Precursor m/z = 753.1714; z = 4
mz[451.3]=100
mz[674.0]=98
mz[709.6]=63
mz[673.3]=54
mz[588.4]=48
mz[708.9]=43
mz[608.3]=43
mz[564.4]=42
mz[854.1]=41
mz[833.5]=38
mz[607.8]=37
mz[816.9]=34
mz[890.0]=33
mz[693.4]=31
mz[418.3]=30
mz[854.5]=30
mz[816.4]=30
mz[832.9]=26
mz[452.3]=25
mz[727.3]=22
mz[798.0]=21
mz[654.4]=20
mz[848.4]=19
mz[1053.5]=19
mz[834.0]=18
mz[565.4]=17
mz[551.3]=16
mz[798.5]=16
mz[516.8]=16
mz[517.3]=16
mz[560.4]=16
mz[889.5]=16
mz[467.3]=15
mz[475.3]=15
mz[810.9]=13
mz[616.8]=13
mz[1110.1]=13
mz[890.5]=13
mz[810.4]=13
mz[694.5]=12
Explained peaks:
m/z 451.3: y1+ +K[+304.2071]
m/z 564.4: y2+ +L
m/z 693.4: y3+ +E
m/z 832.9: y13++
m/z 890.0: y14++ +I
m/z 708.9: b12++
m/z 1053.5: b19++
m/z 1110.1: b20++ +I
m/z 816.4: b6-H2O+
m/z 452.3: y1+ 13C
m/z 565.4: y2+ 13C
m/z 694.5: y3+ 13C
Putative IDs:
1) [+304.2071]-SAENGAVVSLIADDNTSGVIVELK[+304.2071] (prob. 0.90)
Chemical formula: C118[13C]14H223N29[15N]4O45; Mass error: +1.3 ppm; Taxon: Streptomyces formicae; Measured neutral mass: 3008.656 Da; Residues the ladder does not order: S1-L10, D13-V19

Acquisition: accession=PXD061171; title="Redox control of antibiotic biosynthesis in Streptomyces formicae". The material is from Streptomyces formicae. Sample conditions: material: whole-cell biomass; medium: SFM agar; time: 5 days growth. The protein sample was treated with trypsin for digestion. For these measurements the instrument was Orbitrap Eclipse and fragmentation was done by CID. Fragments were measured at unit resolution, so match them within 0.5 m/z.